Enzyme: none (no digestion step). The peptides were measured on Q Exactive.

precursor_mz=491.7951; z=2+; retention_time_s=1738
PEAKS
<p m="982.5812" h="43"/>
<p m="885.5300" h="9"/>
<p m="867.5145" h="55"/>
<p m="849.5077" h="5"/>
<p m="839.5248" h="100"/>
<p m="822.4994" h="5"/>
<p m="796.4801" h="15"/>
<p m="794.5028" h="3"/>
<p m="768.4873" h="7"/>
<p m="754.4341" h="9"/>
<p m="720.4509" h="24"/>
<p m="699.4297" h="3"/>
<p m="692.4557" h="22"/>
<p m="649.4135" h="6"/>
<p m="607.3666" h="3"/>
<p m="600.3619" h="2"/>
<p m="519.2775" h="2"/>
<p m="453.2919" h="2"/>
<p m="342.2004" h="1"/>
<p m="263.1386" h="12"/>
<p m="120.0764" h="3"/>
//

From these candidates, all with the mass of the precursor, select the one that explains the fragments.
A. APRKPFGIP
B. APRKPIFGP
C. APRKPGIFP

C. Matched b and y ions per candidate: 3 for A, 2 for B and 5 for C.

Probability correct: 0.99
Annotated peaks: 263.1386 [y2] | 453.2919 [b4] | 607.3666 [b6] | 649.4135 [int(PRKPGI)] | 692.4557 [a7] | 720.4509 [b7] | 839.5248 [a8] | 849.5077 [b8-H2O] | 867.5145 [b8] | 982.5812 [prec]